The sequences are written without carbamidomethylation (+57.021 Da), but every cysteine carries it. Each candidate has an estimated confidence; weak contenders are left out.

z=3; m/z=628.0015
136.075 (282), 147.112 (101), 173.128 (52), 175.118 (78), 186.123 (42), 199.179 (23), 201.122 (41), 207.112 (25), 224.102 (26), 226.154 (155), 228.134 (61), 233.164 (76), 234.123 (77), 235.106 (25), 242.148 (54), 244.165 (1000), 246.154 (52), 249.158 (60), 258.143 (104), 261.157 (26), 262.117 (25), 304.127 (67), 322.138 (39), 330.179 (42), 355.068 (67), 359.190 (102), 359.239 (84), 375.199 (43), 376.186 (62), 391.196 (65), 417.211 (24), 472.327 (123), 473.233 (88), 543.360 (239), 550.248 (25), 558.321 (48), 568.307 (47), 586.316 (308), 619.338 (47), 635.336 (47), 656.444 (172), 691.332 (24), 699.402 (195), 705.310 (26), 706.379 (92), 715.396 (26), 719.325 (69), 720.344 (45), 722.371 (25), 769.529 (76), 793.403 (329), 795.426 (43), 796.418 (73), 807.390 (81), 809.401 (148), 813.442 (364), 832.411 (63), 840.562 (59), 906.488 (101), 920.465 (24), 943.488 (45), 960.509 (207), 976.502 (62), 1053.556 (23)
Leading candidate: not identified
Precursor neutral mass: 1880.983 Da

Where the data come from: Proteins were subjected to digestion with trypsin.